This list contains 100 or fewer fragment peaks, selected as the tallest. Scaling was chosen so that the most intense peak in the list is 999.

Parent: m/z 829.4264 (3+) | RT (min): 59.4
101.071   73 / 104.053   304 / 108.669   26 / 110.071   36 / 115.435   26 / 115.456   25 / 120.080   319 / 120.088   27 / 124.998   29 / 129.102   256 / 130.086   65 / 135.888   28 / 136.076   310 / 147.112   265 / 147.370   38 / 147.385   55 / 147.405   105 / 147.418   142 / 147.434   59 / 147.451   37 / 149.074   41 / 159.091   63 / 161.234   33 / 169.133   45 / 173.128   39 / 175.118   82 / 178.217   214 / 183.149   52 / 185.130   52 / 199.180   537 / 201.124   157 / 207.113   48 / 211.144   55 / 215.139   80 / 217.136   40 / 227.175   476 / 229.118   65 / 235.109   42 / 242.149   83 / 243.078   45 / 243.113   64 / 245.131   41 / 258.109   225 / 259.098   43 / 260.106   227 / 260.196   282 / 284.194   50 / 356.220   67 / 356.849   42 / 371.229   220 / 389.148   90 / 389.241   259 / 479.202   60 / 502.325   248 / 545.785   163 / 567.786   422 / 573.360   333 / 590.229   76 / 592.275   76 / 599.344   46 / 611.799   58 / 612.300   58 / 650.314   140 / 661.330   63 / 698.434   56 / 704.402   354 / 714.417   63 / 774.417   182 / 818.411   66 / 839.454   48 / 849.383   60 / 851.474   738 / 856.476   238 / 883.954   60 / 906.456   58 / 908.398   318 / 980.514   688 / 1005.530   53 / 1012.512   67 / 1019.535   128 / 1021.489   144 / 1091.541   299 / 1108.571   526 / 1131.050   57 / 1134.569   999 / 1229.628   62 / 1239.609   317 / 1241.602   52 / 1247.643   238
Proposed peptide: ILEEKTAAYDIMQEFMALELK
ID confidence: 99%
Could also be: n/a
PTMs: none; Monoisotopic mass: 2485.2484 Da; Explained intensity: 76%; Bond coverage: 15 of 20; Order not fixed by the main ion series: E4-A8
Marked peaks:
101.071,immonium Q
104.053,immonium M
120.080,immonium F
129.102,y1-H2O
130.086,y1-NH3
136.076,immonium Y
147.112,y1
185.130,int AL
199.180,a2
201.124,int DI-CO
207.113,int AY-CO
217.136,int IM-CO
227.175,b2
229.118,int DI
235.109,int AY
245.131,int IM
258.109,int QE
260.106,int MQ
260.196,y2
356.220,b3
371.229,y3-H2O
389.148,int MQE
389.241,y3
479.202,int EFMA
502.325,y4
545.785,y9-H2O^2
567.786,b10^2
573.360,y5
611.799,y10-NH3^2
612.300,y10-NH3^2 13C
704.402,y6
818.411,b14^2
839.454,b8-NH3
851.474,y7
856.476,b8
980.514,y8
1019.535,b9
1091.541,y9-NH3
1108.571,y9
1134.569,b10
1229.628,b11-H2O
1239.609,y10
1247.643,b11

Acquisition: The sample: run type: standard; material: synthetic tryptic peptide pool. Measured on Orbitrap Fusion ETD (HCD). Material: synthetic peptides.